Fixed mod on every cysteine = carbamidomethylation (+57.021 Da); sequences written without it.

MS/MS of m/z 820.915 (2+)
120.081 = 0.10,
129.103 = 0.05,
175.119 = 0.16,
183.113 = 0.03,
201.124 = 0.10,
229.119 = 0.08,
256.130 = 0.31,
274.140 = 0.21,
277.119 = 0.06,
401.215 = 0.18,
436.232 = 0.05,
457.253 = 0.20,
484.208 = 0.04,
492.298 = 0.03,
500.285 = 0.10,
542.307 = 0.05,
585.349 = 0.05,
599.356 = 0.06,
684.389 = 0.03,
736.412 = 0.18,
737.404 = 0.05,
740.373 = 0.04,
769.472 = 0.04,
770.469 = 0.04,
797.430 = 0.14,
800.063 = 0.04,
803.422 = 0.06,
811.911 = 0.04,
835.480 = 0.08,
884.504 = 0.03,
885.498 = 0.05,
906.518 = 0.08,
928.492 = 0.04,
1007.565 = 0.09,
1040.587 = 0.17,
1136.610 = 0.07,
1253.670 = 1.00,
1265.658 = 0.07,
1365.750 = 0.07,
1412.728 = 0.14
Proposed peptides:
* EVFEETAVHVVPER - 99%
PTMs: none | Molecular formula: C73H113N19O24 | Protein: Dihydroneopterin triphosphate pyrophosphatase (SRIMR7_35015, A0ABY3ZDA4) | Residues: 66-79 | Residues the ladder does not order: E1-V2, P12-E13
Identified fragments:
- y3, 401.22
- y6, 736.41
- y1, 175.12
- y12, 1412.73
- y4, 500.29
- immonium F, 120.08
- a2, 201.12
- y9, 1007.57
- y8, 906.52
- y7, 835.48
- b2, 229.12
- y11, 1265.66
- y10, 1136.61
- y5, 599.36
- parent-H2O²⁺, 811.91

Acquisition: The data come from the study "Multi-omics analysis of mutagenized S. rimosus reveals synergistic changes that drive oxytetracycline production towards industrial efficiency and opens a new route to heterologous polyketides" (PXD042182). The biological material was derived from Streptomyces rimosus subsp. rimosus. Protein digestion was performed with trypsin. Spectra were acquired on Q Exactive HF. Note that fragments of known charge are reported as if singly charged.